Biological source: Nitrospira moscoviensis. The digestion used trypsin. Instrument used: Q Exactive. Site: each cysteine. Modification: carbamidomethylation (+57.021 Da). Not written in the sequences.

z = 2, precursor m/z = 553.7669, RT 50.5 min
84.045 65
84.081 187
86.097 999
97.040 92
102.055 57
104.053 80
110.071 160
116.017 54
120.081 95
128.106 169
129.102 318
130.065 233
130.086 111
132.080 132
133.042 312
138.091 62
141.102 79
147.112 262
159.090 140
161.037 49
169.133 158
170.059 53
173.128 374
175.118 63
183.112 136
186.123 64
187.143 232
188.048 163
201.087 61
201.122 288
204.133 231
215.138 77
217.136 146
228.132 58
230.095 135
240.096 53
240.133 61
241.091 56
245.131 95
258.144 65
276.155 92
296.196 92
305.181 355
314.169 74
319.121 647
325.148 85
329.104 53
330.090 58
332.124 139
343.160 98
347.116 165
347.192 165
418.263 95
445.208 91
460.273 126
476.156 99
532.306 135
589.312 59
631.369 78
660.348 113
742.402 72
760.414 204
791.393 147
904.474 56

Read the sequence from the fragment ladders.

The uncharged mass of the precursor at m/z 553.7669 (2+) is 1105.519 Da.

y series read C-terminus first; origin at water plus a proton (19.018):
y1 147.112: +128.094 = K
y2 204.133: +57.021 = G
y3 305.181: +101.048 = T
y4 418.263: +113.082 = L/I
y5 532.306: +114.043 = N
y6 631.369: +99.063 = V
y7 760.414: +129.045 = E
MH+ - last y ion: 346.11 = tentatively C(+57.02) + W, order unknown

b ions in order from the N-terminus, measured from a proton (1.007):
b2 347.116: +346.109 = tentatively C(+57.02) + W, order unknown
b3 476.156: +129.040 = E

The steps fix {346.109}EVNLTGK, where a mass stands for residues that they leave open. Each L may be isoleucine.

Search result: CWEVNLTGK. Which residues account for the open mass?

346.109: C(cam)W, 346.110 by calculation
Total: 1105.523 Da calculated, 1105.519 Da from the precursor.

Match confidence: 99%
Assignments: 84.045 (E-H2O immonium); 84.081 (K-NH3 immonium); 86.097 (L/I immonium); 102.055 (E immonium); 129.102 (y1-H2O); 130.086 (y1-NH3); 133.042 (a1); 147.112 (y1); 159.090 (W immonium); 186.123 (y2-H2O); 187.143 (LT-CO internal); 201.122 (y4-NH3++); 204.133 (y2); 215.138 (LT internal); 228.132 (NL internal); 258.144 (y5-NH3++); 305.181 (y3); 319.121 (a2); 325.148 (EVN-H2O internal); 329.104 (b2-H2O); 343.160 (EVN internal); 347.116 (b2); 418.263 (y4); 476.156 (b3); 532.306 (y5); 631.369 (y6); 742.402 (y7-H2O); 760.414 (y7)